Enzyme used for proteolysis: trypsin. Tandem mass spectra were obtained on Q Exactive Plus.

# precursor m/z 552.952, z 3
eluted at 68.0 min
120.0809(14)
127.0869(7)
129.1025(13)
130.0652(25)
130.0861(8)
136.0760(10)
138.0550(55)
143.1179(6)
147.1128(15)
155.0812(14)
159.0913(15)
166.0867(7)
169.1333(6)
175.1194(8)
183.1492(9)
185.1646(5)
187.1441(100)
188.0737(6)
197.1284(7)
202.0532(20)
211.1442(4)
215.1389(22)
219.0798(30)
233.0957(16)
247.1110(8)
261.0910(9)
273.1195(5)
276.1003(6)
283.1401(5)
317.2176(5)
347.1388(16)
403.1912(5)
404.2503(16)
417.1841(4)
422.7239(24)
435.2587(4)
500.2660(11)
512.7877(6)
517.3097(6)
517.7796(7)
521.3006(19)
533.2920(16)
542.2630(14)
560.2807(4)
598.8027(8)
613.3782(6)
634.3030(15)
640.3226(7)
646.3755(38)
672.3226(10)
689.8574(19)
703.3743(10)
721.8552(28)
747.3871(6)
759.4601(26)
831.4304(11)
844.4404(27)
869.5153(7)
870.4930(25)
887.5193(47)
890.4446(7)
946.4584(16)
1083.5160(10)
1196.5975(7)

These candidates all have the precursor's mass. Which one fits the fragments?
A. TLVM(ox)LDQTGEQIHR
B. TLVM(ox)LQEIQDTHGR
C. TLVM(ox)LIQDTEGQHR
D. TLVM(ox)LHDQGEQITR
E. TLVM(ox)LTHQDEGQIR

Answer: D
b and y ion matches: 8 for A, 9 for B, 8 for C, 12 for D and 8 for E.

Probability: 99%
Labelled peaks:
175.1194: y1 +R
517.3097: y4 +QIT
703.3743: y6 +GE
831.4304: y7 +Q
946.4584: y8 +D
1083.5160: y9 +H
542.2630: y9++
1196.5975: y10 +L
598.8027: y10++
672.3226: y11++ +M(ox)
721.8552: y12++ +V
215.1389: b2 +TL
640.3226: y11-CH4SO++
689.8574: y12-CH4SO++
197.1284: b2-H2O
187.1441: a2
Looks chimeric with: AM(ox)QLLESGLK [z=2] - y1 147.1128, b2 219.0798, y3 317.2176, b3 347.1388, y4 404.2503, y5 533.2920, y6 646.3755, y7 759.4601, y8 887.5193